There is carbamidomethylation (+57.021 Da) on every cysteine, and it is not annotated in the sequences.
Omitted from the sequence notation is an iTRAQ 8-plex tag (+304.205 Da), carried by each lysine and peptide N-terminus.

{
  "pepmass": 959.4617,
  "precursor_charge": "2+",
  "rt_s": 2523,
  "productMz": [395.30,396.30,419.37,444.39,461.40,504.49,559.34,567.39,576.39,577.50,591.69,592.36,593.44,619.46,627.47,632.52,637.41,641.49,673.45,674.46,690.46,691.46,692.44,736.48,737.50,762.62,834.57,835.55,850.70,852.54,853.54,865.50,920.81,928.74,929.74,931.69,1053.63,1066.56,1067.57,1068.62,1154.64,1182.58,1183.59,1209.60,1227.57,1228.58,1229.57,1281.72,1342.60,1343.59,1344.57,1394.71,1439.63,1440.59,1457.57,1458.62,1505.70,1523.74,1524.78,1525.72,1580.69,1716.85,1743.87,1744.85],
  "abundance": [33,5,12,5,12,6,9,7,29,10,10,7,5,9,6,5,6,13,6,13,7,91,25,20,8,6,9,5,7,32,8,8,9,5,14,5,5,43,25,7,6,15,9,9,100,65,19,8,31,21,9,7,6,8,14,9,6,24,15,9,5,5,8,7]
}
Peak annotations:
395.30	y3 +GYR
637.41	y5 +IE
736.48	y6 +V
865.50	y7 +E
1227.57	y10 +GSW[Dioxidation]
1342.60	y11 +D
1457.57	y12 +D
461.40	b1 +R
576.39	b2 +D
691.46	b3 +D
1053.63	b6 +GSW[Dioxidation]
1182.58	b7 +E
1281.72	b8 +V
641.49	b8^2
1394.71	b9 +I
1523.74	b10 +E
1580.69	b11 +G
1743.87	b12 +Y
619.46	y5-H2O
1066.56	y8-NH3
1209.60	y10-H2O
1439.63	y12-H2O
1440.59	y12-NH3
559.34	b2-NH3
673.45	b3-H2O
674.46	b3-NH3
1505.70	b10-H2O
1154.64	a7
396.30	y3 iso1
577.50	b2 iso1
692.44	b3 iso1
737.50	y6 iso1
1067.57	y8-NH3 iso1
1183.59	b7 iso1
1228.58	y10 iso1
1343.59	y11 iso1
1458.62	y12 iso1
1524.78	b10 iso1
1744.85	b12 iso1
Potential peptides:
* RDDGSW[Dioxidation]EVIEGYR, probability 0.90
Mods: dioxidation on W6
Elemental formula: C75[13C]7H124N23[15N]O29
Monoisotopic mass: 1916.9171 Da
Error: -4.3 ppm
Explained intensity: 77%
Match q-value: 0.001
Measured neutral mass: 1916.909 Da

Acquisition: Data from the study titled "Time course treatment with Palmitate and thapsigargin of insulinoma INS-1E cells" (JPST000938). organism=Rattus rattus. The proteins had been digested by trypsin. Tandem mass spectra were obtained on LTQ Orbitrap Velos by means of CID fragmentation. Fragment m/z values are accurate only to about 0.5.